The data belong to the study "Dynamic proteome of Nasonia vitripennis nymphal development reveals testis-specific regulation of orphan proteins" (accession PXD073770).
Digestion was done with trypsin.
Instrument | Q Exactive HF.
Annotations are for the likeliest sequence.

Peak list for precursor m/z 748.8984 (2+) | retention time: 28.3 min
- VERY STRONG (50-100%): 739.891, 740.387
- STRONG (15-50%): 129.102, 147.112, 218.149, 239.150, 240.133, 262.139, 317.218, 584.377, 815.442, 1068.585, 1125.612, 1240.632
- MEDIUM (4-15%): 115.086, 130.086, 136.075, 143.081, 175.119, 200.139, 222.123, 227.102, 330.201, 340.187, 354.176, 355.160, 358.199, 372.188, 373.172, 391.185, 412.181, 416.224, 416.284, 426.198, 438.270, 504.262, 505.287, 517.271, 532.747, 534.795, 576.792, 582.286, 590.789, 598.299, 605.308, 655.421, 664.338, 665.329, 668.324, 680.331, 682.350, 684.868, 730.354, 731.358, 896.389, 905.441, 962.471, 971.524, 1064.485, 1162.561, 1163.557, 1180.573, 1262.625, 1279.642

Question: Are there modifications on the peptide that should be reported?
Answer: Modified: yes (carbamidomethylation on C8).

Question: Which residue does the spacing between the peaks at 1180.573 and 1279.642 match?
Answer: Delta = 99.069; match: valine (V) (residue mass 99.068).

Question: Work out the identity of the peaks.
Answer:
y1 +K	147.112
y2 +A	218.149
y3 +V	317.218
y4 +V	416.284
y6 +PA	584.377
y8 +C(cam)A	815.442
y10 +GV	971.524
y11 +P	1068.585
y11++	534.795
y12 +G	1125.612
y13 +D	1240.632
y14++ +K	684.868
b3 +QKD	372.188
b7	682.350
b12	1180.573
b12++	590.789
b13 +V	1279.642
y1-H2O	129.102
y1-NH3	130.086
y2-H2O	200.139
b2-H2O	239.150
b2-NH3	240.133
b3-H2O	354.176
b3-NH3	355.160
b4-NH3	412.181
b7-H2O	664.338
b7-NH3	665.329
b9-NH3	896.389
b11-NH3	1064.485
b11-NH3++	532.747
b12-H2O	1162.561
b12-NH3	1163.557
b13-NH3	1262.625
precursor-H2O++	739.891
precursor-NH3++	740.387
internal PAVVA	438.270

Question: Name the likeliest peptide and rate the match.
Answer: QKDGPGVC(cam)APAVVAK
Confidence in the match: 99%

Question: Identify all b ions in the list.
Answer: b3, b7, b12 and b13.